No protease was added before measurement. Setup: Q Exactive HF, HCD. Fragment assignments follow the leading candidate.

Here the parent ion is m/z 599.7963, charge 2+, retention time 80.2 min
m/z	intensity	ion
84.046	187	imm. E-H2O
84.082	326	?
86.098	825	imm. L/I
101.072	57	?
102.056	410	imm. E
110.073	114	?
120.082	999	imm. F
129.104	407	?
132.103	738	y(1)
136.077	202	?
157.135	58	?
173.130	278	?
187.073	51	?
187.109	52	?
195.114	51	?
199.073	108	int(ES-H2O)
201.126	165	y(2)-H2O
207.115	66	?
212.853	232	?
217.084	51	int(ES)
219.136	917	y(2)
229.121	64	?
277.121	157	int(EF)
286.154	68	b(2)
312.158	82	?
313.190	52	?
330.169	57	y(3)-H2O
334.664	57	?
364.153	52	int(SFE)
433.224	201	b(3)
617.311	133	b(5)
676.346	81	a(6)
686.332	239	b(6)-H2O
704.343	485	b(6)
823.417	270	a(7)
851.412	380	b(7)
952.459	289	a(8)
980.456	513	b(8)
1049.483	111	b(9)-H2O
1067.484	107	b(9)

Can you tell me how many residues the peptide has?
The peptide has 10 residues.

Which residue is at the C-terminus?
Leucine or isoleucine, symbol L/I.

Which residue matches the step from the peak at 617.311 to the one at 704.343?
The match is serine (S): gap 87.032, residue mass 87.032.

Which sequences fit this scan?
REFPSSFESL, 0.99

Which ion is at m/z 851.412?
The ion at m/z 851.412 is b(7), corresponding to the first 7 residues (REFPSSF), charge 1+.